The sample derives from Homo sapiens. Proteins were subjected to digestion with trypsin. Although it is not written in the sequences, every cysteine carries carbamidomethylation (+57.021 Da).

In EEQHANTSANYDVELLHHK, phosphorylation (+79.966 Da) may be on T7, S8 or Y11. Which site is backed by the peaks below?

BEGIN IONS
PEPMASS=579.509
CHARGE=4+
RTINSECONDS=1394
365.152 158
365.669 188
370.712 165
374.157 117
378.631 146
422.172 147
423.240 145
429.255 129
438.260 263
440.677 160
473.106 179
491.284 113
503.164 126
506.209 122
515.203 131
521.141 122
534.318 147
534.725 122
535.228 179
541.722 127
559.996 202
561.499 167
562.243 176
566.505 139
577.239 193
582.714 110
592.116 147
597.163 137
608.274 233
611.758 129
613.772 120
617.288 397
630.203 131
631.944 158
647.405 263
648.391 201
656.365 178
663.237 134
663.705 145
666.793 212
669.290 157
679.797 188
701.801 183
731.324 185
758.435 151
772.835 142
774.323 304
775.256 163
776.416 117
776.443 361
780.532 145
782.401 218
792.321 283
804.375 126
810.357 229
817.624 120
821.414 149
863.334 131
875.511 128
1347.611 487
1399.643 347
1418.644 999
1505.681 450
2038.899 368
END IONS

Site = Y11; peptide = EEQHANTSANY(ph)DVELLHHK. A fit to y9²⁺ at 617.288, y10 at 1347.611 and y11 at 1418.644 is obtained with Y11 and not with S8. Y11 accounts for y10 at 1347.611, y11 at 1418.644 and y12 at 1505.681, which T7 cannot do.

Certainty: secure
Annotated peaks:
- 429.255: y7-H2O²⁺
- 438.260: y7²⁺
- 440.677: b8-NH3²⁺
- 473.106: int NY(ph)D
- 534.318: y4
- 541.722: b10²⁺
- 577.239: b5-H2O
- 608.274: y9-H2O²⁺
- 617.288: y9²⁺
- 647.405: y5
- 663.237: b11²⁺
- 758.435: y6-H2O
- 776.443: y6
- 792.321: b7-H2O
- 875.511: y7
- 1347.611: y10
- 1418.644: y11
- 1505.681: y12
- 2038.899: y17-H2O